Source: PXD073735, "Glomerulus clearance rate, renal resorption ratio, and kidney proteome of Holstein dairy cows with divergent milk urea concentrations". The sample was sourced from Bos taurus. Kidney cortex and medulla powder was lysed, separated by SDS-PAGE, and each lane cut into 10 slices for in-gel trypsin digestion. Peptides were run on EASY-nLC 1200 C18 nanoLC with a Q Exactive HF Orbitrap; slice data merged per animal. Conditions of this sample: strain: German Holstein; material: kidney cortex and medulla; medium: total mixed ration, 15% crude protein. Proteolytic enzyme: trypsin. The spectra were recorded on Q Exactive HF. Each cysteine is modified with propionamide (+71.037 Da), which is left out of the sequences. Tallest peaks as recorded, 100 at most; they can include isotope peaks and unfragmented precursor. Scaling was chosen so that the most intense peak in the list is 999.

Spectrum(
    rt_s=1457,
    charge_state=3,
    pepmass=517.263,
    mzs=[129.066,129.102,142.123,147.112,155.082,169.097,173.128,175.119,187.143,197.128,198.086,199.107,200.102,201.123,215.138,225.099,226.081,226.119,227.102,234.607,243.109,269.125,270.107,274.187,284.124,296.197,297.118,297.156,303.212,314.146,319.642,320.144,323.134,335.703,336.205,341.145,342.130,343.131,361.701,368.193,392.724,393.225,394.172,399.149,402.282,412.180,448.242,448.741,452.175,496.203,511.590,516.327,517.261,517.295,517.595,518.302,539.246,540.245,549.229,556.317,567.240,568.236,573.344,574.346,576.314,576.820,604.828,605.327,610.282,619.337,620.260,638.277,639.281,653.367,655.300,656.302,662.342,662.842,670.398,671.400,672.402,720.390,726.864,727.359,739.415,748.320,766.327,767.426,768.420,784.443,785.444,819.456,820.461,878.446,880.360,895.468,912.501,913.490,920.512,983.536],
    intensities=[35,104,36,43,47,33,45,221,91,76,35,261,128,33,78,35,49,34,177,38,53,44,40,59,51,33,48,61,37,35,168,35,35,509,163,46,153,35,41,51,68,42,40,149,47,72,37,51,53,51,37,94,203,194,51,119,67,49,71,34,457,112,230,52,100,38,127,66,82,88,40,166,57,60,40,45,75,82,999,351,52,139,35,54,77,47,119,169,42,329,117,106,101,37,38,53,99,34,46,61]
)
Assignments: 175.119 -> y1, 303.212 -> y2, 402.282 -> y3, 573.344 -> y5, 670.398 -> y6, 335.703 -> y6++, 784.443 -> y7, 392.724 -> y7++, 912.501 -> y8, 983.536 -> y9, 576.314 -> y11++, 604.828 -> y12++, 662.342 -> y13++, 726.864 -> y14++, 227.102 -> b2, 342.130 -> b3, 399.149 -> b4, 496.203 -> b5, 567.240 -> b6, 638.277 -> b7, 766.327 -> b8, 556.317 -> y5-NH3, 653.367 -> y6-NH3, 895.468 -> y8-NH3, 448.242 -> y8-NH3++, 549.229 -> b6-H2O, 620.260 -> b7-H2O, 748.320 -> b8-H2O, 199.107 -> a2, 539.246 -> a6, 610.282 -> a7, 511.590 -> p-NH3+++, 517.261 -> p+++, 155.082 -> internal GP, 169.097 -> internal PA, 200.102 -> internal AQ, 226.119 -> internal GPA, 243.109 -> internal QN, 269.125 -> internal NPG, 270.107 -> internal DGP, 297.156 -> internal GPAA, 314.146 -> internal AQN, 341.145 -> internal DGPA, 368.193 -> internal PAAQ, 336.205 -> y6++ isotope, 343.131 -> b3 isotope, 393.225 -> y7++ isotope, 517.595 -> p+++ isotope, 540.245 -> a6 isotope, 574.346 -> y5 isotope, 576.820 -> y11++ isotope, 605.327 -> y12++ isotope, 639.281 -> b7 isotope, 662.842 -> y13++ isotope, 671.400 -> y6 isotope, 672.402 -> y6 2nd isotope, 727.359 -> y14++ isotope, 785.444 -> y7 isotope
Peptide: PEDGPAAQNPGNVKR, firm, 99%
PTMs: none
Monoisotopic mass: 1548.7645 Da
Share of listed intensity explained: 71%
Backbone bonds with an ion: 13 of 14
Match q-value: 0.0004
Neutral mass: 1548.767 Da
Termini: one end was not made by the enzyme
Order not shown by the fragments: G11-N12